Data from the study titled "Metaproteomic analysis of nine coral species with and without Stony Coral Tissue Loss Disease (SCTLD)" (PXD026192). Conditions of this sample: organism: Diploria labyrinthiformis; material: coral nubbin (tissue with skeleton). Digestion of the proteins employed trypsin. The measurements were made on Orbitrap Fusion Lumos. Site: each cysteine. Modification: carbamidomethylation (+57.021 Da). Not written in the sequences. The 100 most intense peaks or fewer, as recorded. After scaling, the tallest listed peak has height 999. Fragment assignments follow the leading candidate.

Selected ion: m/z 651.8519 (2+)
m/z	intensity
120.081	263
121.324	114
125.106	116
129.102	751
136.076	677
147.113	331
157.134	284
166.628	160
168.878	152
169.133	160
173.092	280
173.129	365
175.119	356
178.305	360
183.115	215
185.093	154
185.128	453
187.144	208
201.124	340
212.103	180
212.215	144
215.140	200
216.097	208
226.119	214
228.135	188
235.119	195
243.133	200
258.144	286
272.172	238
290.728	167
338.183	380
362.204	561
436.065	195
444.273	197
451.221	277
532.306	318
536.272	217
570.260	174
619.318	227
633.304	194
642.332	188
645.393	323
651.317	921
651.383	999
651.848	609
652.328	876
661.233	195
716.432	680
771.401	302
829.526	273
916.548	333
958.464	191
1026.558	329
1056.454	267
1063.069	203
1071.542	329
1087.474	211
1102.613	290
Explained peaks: y(1)-H2O (129.102), y(1) (147.113), a(2) (173.092), y(2)-NH3 (258.144), y(3) (362.204), y(5) (532.306), y(6) (645.393), p^2 (651.848), y(7) (716.432), b(8) (771.401), y(8) (829.526), y(9) (916.548), y(11) (1102.613)
Proposed peptide: EAADSLALAVSQK
Match confidence: 99%
Mods: none | Molecular formula: C55H95N15O21 | Theoretical neutral mass: 1301.6827 Da | Mass error: +5.0 ppm | Matched intensity: 29% | Backbone bonds with an ion: 8 of 12 | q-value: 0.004 | Observed mass: 1301.689 Da | Order taken from the database: E1-A2, A3-D4, A9-V10, S11-Q12